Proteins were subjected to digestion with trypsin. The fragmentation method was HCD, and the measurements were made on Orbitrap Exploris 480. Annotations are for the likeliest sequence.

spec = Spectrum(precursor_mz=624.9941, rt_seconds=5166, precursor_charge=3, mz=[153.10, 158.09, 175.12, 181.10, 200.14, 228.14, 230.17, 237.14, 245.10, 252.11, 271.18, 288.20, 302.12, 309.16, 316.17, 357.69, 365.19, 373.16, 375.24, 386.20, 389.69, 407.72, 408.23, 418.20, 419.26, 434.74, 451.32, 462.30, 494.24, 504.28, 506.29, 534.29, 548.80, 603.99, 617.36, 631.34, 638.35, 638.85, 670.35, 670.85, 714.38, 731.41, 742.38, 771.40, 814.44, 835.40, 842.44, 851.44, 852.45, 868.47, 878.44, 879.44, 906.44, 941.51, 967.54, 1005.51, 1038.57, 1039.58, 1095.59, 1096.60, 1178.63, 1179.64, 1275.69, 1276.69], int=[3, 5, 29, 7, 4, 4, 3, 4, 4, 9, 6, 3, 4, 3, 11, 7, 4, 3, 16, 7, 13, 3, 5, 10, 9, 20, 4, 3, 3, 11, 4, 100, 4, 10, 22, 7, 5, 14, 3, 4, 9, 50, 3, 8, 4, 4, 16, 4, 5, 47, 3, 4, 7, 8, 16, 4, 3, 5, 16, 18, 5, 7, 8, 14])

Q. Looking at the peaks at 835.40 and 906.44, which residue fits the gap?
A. Gap 71.04: alanine (A), residue mass 71.04.

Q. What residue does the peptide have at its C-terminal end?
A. R, that is, arginine.

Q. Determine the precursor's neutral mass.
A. It is 1871.960 Da, since (m/z − 1.00728) × 3 gives that value.

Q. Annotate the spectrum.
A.
* 175.12 = y1 +R
* 288.20 = y2 +L
* 375.24 = y3 +S
* 504.28 = y4 +E
* 617.36 = y5 +I
* 731.41 = y6 +N
* 868.47 = y7 +H
* 434.74 = y7^2+
* 967.54 = y8 +V
* 1038.57 = y9 +A
* 1095.59 = y10 +G
* 670.35 = y12^2+ +PM(ox)
* 419.26 = b1 +(tmtpro)-N
* 534.29 = b2 +D
* 631.34 = b3 +P
* 835.40 = b5 +M(ox)G
* 906.44 = b6 +A
* 1005.51 = b7 +V
* 158.09 = y1-NH3
* 271.18 = y2-NH3
* 714.38 = y6-NH3
* 357.69 = y6-NH3^2+
* 851.44 = y7-NH3
* 1178.63 = y11-CH4SO
* 1275.69 = y12-CH4SO
* 638.35 = y12-CH4SO^2+
* 771.40 = b5-CH4SO
* 842.44 = b6-CH4SO
* 941.51 = b7-CH4SO
* 506.29 = a2
* 878.44 = a6
* 200.14 = internal-NI-CO
* 228.14 = internal-NI
* 237.14 = internal-VH
* 245.10 = internal-PM(ox)
* 252.11 = internal-HN
* 302.12 = internal-PM(ox)G
* 365.19 = internal-HNI
* 373.16 = internal-PM(ox)GA
* 494.24 = internal-HNIE
* 670.85 = y12^2+ isotope
* 1096.60 = y10 isotope
* 1179.64 = y11-CH4SO isotope

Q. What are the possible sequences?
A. (tmtpro)-NDPM(ox)GAVHNIESLR
Confidence in the match: high

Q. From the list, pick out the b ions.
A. b1, b2, b3, b5, b6 and b7.

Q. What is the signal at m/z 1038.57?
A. The ion at m/z 1038.57 is y9, corresponding to the last 9 residues (AVHNIESLR), charge 1+.

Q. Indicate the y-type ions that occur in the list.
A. y1, y2, y3, y4, y5, y6, y7, y8, y9, y10 and y12.